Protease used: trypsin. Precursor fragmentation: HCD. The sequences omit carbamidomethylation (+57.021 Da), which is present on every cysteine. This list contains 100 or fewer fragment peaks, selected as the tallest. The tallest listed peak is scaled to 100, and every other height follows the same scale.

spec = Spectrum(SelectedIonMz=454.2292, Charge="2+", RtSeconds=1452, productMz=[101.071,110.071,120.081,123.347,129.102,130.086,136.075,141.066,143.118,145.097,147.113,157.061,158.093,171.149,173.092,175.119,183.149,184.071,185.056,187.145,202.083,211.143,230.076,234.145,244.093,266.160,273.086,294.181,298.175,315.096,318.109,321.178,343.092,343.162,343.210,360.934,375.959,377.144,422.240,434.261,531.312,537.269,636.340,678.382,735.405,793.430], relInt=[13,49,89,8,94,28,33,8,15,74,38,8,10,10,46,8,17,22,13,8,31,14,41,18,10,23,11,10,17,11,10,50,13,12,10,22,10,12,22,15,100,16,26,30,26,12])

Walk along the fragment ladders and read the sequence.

Neutral mass 906.444 Da (precursor m/z 454.2292, 2+).

The y ladder begins at 19.018 (water plus a proton) and is read from the C-terminus:
y1 147.113: +128.095 = K
y2 234.145: +87.032 = S
y3 321.178: +87.033 = S
y4 434.261: +113.083 = L/I
y5 531.312: +97.051 = P
y6 678.382: +147.070 = F
The last y ion falls 229.07 short of MH+, which corresponds to possibly D + N

b ladder, starting at 1.007 for a proton, read from the N-terminus:
b2 230.076: +229.069 = possibly D + N
b3 377.144: +147.068 = F

What the steps support is <gap 229.069>FPLSSK; they leave the rest open. Read L as L or I.

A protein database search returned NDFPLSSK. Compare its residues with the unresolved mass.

229.069 Da is ND, whose residues add up to 229.070.
The whole peptide comes to 906.445 Da, against 906.444 measured.

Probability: 99%
Fragment ions:
ion	m/z
y5	531.312
y1-H2O	129.102
F immonium	120.081
y3	321.178
b2	230.076
y1	147.113
a2	202.083
y6	678.382
y1-NH3	130.086
y5++	266.160
y2	234.145
int PLS	298.175
int PL-CO	183.149
y4	434.261
int PL	211.143
b3	377.144